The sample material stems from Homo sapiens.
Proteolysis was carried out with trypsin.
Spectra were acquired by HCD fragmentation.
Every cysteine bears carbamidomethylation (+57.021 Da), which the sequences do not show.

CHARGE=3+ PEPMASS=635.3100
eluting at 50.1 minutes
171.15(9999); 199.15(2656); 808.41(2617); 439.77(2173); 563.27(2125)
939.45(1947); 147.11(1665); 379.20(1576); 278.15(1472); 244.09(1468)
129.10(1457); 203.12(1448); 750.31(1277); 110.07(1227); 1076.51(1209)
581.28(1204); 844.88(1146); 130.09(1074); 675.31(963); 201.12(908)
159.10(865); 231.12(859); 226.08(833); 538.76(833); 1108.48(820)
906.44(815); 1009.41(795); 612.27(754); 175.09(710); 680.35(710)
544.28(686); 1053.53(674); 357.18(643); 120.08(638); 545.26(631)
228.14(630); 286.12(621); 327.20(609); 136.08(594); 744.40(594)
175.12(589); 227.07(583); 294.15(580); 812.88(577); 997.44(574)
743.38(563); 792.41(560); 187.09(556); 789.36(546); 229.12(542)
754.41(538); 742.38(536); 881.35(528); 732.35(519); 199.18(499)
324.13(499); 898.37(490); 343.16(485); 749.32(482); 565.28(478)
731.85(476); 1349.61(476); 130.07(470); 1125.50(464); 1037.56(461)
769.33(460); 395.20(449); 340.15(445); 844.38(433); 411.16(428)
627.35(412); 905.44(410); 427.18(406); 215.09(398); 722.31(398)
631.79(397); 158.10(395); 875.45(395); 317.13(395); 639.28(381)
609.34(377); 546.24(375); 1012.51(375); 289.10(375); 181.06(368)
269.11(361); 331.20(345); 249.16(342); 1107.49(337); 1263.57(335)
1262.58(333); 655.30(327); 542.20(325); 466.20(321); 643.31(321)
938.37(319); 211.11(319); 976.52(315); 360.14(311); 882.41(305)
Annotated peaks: 147.11 [y1]; 294.15 [y2]; 395.20 [y3]; 581.28 [y4]; 680.35 [y5]; 808.41 [y7]; 939.45 [y8]; 1076.51 [y9]; 538.76 [y9^2]; 1262.58 [y11]; 631.79 [y11^2]; 1349.61 [y12]; 675.31 [y12^2]; 731.85 [y13^2]; 789.36 [y14^2]; 199.15 [b2]; 327.20 [b3]; 129.10 [y1-18]; 130.09 [y1-17]; 331.20 [y3-64]; 563.27 [y4-18]; 875.45 [y8-64]; 1012.51 [y9-64]; 643.31 [y12-64^2]; 844.38 [y15-18^2]; 844.88 [y15-17^2]; 171.15 [a2]; 201.12 [int LS]; 228.14 [int VQ]; 229.12 [int DL]; 244.09 [int QD]; 269.11 [int HM]; 324.13 [int GEH]; 343.16 [int VQD]; 357.18 [int QDL]; 411.16 [int SGEH]; 110.07 [imm(H)]; 159.10 [imm(W)]; 732.35 [y13^2 isotope]
Best match: VVQDLSGEHMGAVWTM(+15.99)K
How sure: 98%
PTMs: oxidation on M16; Chemical formula: C82H130N22O26S2; Monoisotopic mass: 1902.8968 Da; Error: +6.0 ppm; Bonds covered: 13 of 16; Protein match: WD repeat-containing protein 44 (WDR44, Q5JSH3); Location: 502-518; Measured neutral mass: 1902.908 Da